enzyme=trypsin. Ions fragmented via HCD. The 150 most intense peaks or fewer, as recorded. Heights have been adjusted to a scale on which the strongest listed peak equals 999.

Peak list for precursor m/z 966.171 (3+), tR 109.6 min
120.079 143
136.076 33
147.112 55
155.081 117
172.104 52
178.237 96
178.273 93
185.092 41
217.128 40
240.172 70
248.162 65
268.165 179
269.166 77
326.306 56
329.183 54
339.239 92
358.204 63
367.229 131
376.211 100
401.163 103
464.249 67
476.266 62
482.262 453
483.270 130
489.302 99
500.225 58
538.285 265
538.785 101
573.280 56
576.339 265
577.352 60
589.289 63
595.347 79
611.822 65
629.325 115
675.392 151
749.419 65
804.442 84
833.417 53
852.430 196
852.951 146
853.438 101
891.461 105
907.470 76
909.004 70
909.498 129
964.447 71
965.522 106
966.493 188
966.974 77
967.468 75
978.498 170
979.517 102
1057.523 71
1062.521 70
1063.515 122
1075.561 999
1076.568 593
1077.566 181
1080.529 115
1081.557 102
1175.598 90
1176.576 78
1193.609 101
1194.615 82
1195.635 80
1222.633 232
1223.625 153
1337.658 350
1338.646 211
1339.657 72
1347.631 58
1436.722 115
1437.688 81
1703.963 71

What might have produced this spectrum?
GGLTYNDFLVLPGLVDFPSSEVSLQTK (confidence 99%)

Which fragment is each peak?
immonium F at 120.08, immonium Y at 136.08, y1 at 147.11, internal PG at 155.08, internal PS at 185.09, y2 at 248.16, internal LPG at 268.17, internal LPG isotope at 269.17, b4 at 329.18, y3-18 at 358.20, internal PSSE at 401.16, internal PGLVD at 482.26, internal PGLVD isotope at 483.27, y4 at 489.30, y10^2 at 538.29, y10^2 isotope at 538.79, y5 at 576.34, y11^2 at 611.82, internal PGLVDF at 629.33, y6 at 675.39, y7 at 804.44, y16^2 at 852.43, y8 at 891.46, y17^2 at 909.00, y17^2 isotope at 909.50, b9-17 at 964.45, y9 at 978.50, b10-18 at 1062.52, b10-17 at 1063.52, y10 at 1075.56, y10 isotope at 1076.57, y10 2nd isotope at 1077.57, b10 at 1080.53, b11-18 at 1175.60, b11-17 at 1176.58, b11 at 1193.61, b11 isotope at 1194.62, y11 at 1222.63, y12 at 1337.66, y13 at 1436.72

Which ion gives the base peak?
The ion at m/z 1075.561 is y10, corresponding to the last 10 residues (PSSEVSLQTK), charge 1+.

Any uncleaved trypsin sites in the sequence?
No.